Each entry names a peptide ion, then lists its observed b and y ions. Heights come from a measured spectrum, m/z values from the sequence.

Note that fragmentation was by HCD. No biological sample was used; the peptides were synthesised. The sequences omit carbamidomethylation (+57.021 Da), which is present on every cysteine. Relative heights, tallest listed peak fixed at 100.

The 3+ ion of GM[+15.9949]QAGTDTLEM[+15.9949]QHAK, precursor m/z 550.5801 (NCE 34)
147.113 25 y1
205.064 61 b2
218.150 31 y2
315.655 5 y5(2+)
333.123 26 b3
355.209 41 y3
380.176 8 y6(2+)
404.160 11 b4
436.718 12 y7(2+)
483.267 22 y4
487.242 24 y8(2+)
544.756 16 y9(2+)
595.280 10 y10(2+)
623.790 30 y11(2+)
630.303 48 y5
659.309 20 y12(2+)
723.338 9 y13(2+)
759.345 100 y6
872.429 40 y7
973.477 28 y8
1088.504 17 y9
1189.552 3 y10
1246.573 12 y11

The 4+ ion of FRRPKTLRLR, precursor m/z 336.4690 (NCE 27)
175.119 54 y1
230.643 62 b3(2+)
279.198 8 y4(2+)
288.203 26 y2
295.199 24 y7(3+)
304.177 6 b2
329.722 19 y5(2+)
347.233 29 y8(3+)
352.558 51 b8(3+)
390.252 7 b9(3+)
393.769 19 y6(2+)
442.295 100 y7(2+)
450.282 12 b7(2+)
460.278 4 b3
528.333 3 b8(2+)
658.436 4 y5

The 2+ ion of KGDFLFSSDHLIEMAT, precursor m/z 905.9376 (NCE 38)
120.066 12 y1
186.124 3 b2
191.103 6 y2
301.151 19 b3
448.219 11 b4
561.303 12 b5
567.764 100 b10(2+)
624.306 23 b11(2+)
708.372 14 b6
745.370 5 b13(2+)
795.404 5 b7
929.440 7 y8
997.463 89 b9
1134.521 29 b10
1247.605 4 b11

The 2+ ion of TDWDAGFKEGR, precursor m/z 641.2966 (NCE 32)
175.119 7 y1
217.082 35 b2
232.140 39 y2
318.677 2 y5(2+)
347.188 6 y6(2+)
361.183 20 y3
382.706 38 y7(2+)
403.161 9 b3
440.220 22 y8(2+)
489.278 28 y4
518.188 17 b4
533.259 92 y9(2+)
589.225 5 b5
590.773 29 y10(2+)
636.346 23 y5
646.247 3 b6
693.368 94 y6
764.405 100 y7
793.315 2 b7
879.432 96 y8
921.410 1 b8
1050.453 3 b9
1065.511 31 y9
1180.538 4 y10

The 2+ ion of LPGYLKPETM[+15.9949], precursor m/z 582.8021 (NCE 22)
166.053 35 y1
211.144 10 b2
267.101 5 y2
268.166 3 b3
431.229 8 b4
477.734 2 y8(2+)
493.196 10 y4
500.279 1 b9(2+)
526.260 100 y9(2+)
544.313 4 b5
621.291 9 y5
672.408 4 b6
734.375 11 y6
897.439 3 y7
954.460 20 y8
999.551 5 b9
1051.513 3 y9

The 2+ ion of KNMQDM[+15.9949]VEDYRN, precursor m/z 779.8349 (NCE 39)
133.061 3 y1
243.145 9 b2
289.162 6 y2
374.186 5 b3
452.225 100 y3
567.252 11 y4
617.271 5 b5
696.295 9 y5
795.363 10 y6
942.399 3 y7